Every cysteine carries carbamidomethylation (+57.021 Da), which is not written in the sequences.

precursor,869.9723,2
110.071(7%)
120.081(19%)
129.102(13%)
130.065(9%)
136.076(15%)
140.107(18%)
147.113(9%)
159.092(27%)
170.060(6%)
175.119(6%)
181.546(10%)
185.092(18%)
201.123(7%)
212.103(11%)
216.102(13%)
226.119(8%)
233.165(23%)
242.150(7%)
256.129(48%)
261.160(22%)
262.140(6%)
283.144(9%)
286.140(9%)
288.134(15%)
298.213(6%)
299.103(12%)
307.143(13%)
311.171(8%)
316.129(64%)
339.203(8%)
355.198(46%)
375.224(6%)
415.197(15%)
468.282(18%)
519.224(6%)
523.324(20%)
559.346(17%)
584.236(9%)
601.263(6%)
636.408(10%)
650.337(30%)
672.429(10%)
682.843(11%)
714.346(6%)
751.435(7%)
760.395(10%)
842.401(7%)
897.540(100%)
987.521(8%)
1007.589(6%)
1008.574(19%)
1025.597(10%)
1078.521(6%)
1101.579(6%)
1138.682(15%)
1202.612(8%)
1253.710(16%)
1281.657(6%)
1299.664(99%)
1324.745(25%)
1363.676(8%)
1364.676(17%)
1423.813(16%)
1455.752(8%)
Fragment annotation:
* 129.10 = y1-H2O
* 147.11 = y1
* 159.09 = imm(W)
* 262.14 = y2
* 286.14 = internal VAD
* 288.13 = a2
* 316.13 = b2
* 339.20 = internal LQP
* 375.22 = y3
* 415.20 = b3
* 523.32 = internal PQLK(prop)
* 559.35 = y4
* 601.26 = b5
* 636.41 = internal PQLK(prop)I
* 672.43 = y5
* 714.35 = b6
* 751.44 = internal PQLK(prop)ID
* 842.40 = b7
* 897.54 = y7
* 1007.59 = y8-H2O
* 1008.57 = y8-NH3
* 1025.60 = y8
* 1138.68 = y9
* 1253.71 = y10
* 1324.75 = y11
* 1423.81 = y12
Hits:
1. WEVADLQPQLK(prop)IDK (confidence 90%)
Calculated mass: 1737.9301 Da
Intensity explained: 44%
Protein match: Cytochrome b-c1 complex subunit 2, mitochondrial (UQCRC2, P22695)
Taxon: Homo sapiens
Order not fixed by the main ion series: W1-E2, P8-Q9

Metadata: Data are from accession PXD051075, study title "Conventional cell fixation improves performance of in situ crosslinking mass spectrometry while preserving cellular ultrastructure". The study covers Escherichia coli and Homo sapiens. Sample conditions: strain: A549; material: cells; treatment: no fixation; dose: 1 mM labeling reagent; time: 30 min labeling; medium: Ham's F-12K with 10% FBS. Proteins were digested with trypsin. Which instrument and fragmentation? Orbitrap Eclipse and HCD.